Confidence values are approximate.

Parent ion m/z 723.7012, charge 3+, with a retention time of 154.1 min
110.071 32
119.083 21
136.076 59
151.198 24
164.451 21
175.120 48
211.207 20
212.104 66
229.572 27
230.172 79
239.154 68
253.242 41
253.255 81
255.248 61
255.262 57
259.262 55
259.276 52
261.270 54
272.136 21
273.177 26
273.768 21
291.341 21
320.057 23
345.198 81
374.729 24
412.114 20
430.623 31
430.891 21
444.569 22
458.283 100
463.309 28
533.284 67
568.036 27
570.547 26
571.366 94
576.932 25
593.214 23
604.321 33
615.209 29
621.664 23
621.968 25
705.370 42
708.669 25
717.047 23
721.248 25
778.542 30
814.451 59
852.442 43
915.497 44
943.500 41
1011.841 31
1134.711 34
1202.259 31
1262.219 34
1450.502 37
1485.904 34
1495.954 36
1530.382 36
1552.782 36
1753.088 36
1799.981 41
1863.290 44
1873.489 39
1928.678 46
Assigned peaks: 175.120 -> y1 +R | 533.284 -> y4 +PFN | 604.321 -> y5 +A | 705.370 -> y6 +T | 852.442 -> y7 +F | 345.198 -> b1 +[+229.1629]-D | 458.283 -> b2 +I | 571.366 -> b3 +I | 814.451 -> b5 +QD | 943.500 -> b6 +E | 272.136 -> y2-NH3 | 915.497 -> a6 | 136.076 -> immonium Y | 230.172 -> cleaved tag
Peptide call: [+229.1629]-DIIQDEPNYFTAPFNR (0.99)
Error: +3.5 ppm; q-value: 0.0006; Source protein: Anoctamin (MGAL_10B007630, A0A8B6D6T7); Position in protein: 240-255; Precursor neutral mass: 2168.082 Da

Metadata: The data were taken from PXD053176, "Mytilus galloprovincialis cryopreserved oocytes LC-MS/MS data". Material from Mytilus galloprovincialis was analysed. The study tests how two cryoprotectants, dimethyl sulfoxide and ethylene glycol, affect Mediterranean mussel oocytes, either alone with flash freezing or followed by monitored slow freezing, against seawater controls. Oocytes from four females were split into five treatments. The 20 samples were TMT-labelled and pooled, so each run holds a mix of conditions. The sample: material: oocytes; multiplexed conditions: seawater control, DMSO 1.5 M, ethylene glycol 1.5 M, each cryoprotectant with flash freezing or monitored slow freezing; fraction: 3. The digest was prepared with trypsin. Acquisition instrument: LTQ Orbitrap Elite.